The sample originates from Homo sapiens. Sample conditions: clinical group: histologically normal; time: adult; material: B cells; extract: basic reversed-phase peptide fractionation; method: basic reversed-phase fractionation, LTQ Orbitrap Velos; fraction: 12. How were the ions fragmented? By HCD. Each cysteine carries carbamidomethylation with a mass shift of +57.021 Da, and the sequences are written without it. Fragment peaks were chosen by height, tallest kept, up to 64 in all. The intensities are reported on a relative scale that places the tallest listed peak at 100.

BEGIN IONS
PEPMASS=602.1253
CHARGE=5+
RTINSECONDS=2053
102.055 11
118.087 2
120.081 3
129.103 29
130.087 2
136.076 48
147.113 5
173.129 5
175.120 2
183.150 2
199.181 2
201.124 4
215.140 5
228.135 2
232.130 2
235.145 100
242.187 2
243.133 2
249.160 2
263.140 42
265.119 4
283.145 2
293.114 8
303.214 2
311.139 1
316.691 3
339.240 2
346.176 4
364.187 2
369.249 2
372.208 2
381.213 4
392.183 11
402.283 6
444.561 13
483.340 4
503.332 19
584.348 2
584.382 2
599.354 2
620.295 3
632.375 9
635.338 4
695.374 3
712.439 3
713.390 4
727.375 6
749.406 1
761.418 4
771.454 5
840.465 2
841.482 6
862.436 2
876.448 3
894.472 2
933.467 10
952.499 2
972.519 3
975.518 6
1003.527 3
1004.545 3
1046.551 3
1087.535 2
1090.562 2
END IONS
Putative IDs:
1. VYELDKNLKPIKPM[Oxidation]QFLGDEETVRK	99%
Mods: oxidation on M14
Share of listed intensity explained: 82%
Neutral mass: 3005.590 Da
Residues the ladder does not order: V1-Y2, L4-D5, K6-N7, P10-F16
Explained peaks:
102.055	imm E
120.081	imm F
129.103	y1-H2O
130.087	y1-NH3
136.076	imm Y
147.113	y1
173.129	int TV-CO
201.124	int TV
215.140	int EL-CO
228.135	int NL
235.145	a2
242.187	int LK
243.133	int EL
263.140	b2
265.119	int YE-CO
293.114	int YE
303.214	y2
316.691	y5^2
339.240	int LKP
364.187	a3
372.208	y6-H2O^2
381.213	y6^2
392.183	b3
402.283	y3
503.332	y4
620.295	b5
632.375	y5
635.338	y16^3
749.406	b19^3
761.418	y6
862.436	b7
876.448	y7
933.467	y8
952.499	y16^2
972.519	b16-NH3^2
975.518	b8
1046.551	y9